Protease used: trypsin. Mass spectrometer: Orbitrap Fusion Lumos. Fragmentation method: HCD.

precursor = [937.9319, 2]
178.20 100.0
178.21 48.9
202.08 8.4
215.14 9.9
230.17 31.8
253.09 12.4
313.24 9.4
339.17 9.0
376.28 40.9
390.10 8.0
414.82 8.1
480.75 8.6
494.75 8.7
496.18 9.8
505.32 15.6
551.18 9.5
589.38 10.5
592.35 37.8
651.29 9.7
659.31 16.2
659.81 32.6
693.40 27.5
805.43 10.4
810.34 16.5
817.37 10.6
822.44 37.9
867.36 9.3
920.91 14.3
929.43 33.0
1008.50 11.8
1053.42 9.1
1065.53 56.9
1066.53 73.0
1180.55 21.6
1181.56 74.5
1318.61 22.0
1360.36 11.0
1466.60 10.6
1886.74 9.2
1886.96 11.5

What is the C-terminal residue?
Lysine, i.e. K.

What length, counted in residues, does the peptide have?
Residues: 15.

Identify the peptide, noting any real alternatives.
ELNSNHDGADETSEK[TMT6plex] (secure, 99%)

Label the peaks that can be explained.
376.28  y1
505.32  y2
592.35  y3
693.40  y4
822.44  y5
1008.50  y7
1065.53  y8
1180.55  y9
659.31  y10²⁺
810.34  b7
867.36  b8
1053.42  b10
339.17  b3-H2O
215.14  a2
230.17  intact tag
1066.53  y8 M+1

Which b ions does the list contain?
b7, b8 and b10.

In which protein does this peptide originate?
Isoform 2 of Protein SET (Set, Q9EQU5-2), residues 12 to 26.

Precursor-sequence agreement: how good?
The mass error is 0.0 ppm, as the calculated m/z is 937.9319.

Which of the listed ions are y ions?
y1, y2, y3, y4, y5, y7, y8, y9 and y10.